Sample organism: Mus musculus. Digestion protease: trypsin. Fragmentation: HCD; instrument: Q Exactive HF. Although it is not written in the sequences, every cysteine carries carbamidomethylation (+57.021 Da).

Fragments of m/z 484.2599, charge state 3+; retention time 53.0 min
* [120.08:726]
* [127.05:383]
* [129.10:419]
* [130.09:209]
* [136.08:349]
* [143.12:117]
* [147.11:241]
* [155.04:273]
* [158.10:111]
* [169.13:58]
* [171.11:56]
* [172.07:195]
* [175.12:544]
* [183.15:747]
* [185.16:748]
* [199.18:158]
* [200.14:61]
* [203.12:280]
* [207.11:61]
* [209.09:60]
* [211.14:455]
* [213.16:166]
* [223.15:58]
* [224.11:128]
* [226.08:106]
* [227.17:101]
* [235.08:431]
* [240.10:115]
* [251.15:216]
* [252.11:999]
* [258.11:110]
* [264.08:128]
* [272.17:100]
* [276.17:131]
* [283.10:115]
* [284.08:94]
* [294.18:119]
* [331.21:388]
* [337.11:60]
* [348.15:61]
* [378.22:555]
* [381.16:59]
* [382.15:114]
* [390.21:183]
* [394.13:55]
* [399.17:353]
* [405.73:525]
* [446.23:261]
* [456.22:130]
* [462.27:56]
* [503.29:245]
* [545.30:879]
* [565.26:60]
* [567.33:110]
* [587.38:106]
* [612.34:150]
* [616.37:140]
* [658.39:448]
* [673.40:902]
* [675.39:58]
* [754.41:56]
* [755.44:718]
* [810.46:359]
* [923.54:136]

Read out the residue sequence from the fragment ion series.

The precursor's neutral mass is 1449.758 Da, given m/z 484.2599 and charge 3+.

y-ion ladder, read starting at the C-terminus, from H2O plus a proton (19.018):
y1 175.12: +156.10 = R
y2 276.17: +101.05 = T
y3 390.21: +114.04 = N
y4 503.29: +113.08 = L/I
y5 616.37: +113.08 = L/I
y6 673.40: +57.03 = G
y7 810.46: +137.06 = H
y8 923.54: +113.08 = L/I
From the last y ion up to MH+: 527.23 = a gap of unknown composition

So far the sequence reads [527.23]LHGLLNTR, with masses in place of the unread parts. Each L may be isoleucine.

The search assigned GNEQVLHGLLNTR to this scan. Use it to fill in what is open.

GNEQV accounts for the 527.23 gap (calc. 527.234).
Total: 1449.769 Da calculated, 1449.758 Da from the precursor.

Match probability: 0.99
Peak annotations:
155.04,b(2)-NH3
172.07,b(2)
175.12,y(1)
276.17,y(2)
283.10,b(3)-H2O
284.08,b(3)-NH3
390.21,y(3)
405.73,y(7)++
462.27,y(8)++
503.29,y(4)
567.33,y(10)-NH3++
616.37,y(5)
673.40,y(6)
810.46,y(7)
923.54,y(8)